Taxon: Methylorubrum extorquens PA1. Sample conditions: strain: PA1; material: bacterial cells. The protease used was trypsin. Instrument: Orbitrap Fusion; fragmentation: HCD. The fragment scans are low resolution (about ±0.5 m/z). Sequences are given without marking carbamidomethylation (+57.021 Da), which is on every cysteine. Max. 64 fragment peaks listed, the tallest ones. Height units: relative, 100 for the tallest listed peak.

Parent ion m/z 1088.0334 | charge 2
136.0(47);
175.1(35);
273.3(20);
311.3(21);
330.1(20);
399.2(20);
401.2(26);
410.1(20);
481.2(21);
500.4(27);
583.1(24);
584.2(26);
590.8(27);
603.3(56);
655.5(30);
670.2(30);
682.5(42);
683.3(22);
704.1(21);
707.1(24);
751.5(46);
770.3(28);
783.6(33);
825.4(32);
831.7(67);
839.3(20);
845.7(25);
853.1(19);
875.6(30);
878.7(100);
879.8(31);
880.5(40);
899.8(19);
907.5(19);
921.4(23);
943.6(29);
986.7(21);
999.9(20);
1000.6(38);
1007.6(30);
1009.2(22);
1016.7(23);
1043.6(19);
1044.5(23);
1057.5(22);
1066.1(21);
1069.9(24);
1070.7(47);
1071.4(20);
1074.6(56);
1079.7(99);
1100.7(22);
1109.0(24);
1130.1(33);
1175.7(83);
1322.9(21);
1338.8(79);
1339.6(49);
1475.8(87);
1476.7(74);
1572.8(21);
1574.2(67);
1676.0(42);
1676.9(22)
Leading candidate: SGQQVTVHYTGWLDEGGGKR
Match confidence: 0.99
Modifications: none; Formula: C94H143N29O31; Monoisotopic mass: 2174.0505 Da; Precursor error: +0.8 ppm; Explained intensity: 42%; Measured neutral mass: 2174.052 Da; Residues whose order the peaks leave open: G2-Q3, T6-V7, G11-W12, L13-D14, E15-K19
Identified fragments: 136.0 (Imm-Y); 175.1 (y1); 273.3 (b3); 399.2 (y4-H2O); 401.2 (b4); 500.4 (b5); 584.2 (b6-NH3); 603.3 (y6); 670.2 (y12++); 682.5 (b7-H2O); 831.7 (y8); 1000.6 (b9); 1044.5 (y19++); 1057.5 (y10-NH3); 1074.6 (y10); 1175.7 (y11); 1338.8 (y12); 1475.8 (y13); 1476.7 (y13 13C); 1572.8 (b14); 1676.0 (y15); 1676.9 (y15 13C)